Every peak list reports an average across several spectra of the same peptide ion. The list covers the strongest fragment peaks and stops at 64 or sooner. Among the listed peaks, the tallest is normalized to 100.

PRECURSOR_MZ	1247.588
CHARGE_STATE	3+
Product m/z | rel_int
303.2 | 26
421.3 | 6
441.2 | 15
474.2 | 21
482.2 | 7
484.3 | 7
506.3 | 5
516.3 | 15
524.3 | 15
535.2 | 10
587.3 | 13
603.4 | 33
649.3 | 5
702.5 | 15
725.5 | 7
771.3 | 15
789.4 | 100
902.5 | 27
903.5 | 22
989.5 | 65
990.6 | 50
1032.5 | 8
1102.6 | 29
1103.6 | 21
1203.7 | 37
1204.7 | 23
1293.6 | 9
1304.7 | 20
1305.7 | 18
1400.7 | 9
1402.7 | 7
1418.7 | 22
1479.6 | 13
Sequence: AFDNSC[+57.0215]PLSGFIPAAEFTGDPQNTTLSLSVNGEQR, probability 0.90
Modifications: carbamidomethylation on C6
Chemical formula: C161H246N44O57S
Calculated monoisotopic mass: 3739.7424 Da
Taxon: Escherichia coli
Residues the ladder does not order: A1-S5, C6-Q22, N31-E33, Q34-R35
Ions assigned: 303.2 = y2, 535.2 = b5, 603.4 = y5, 702.5 = y6, 789.4 = y7, 902.5 = y8, 989.5 = y9, 990.6 = y9 13C, 1102.6 = y10, 1103.6 = y10 13C, 1203.7 = y11, 1204.7 = y11 13C, 1304.7 = y12, 1305.7 = y12 13C, 1400.7 = y13-H2O, 1418.7 = y13

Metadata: The sample is from Escherichia coli. MS2 fragmentation method: HCD. Fragment m/z values are accurate only to about 0.5.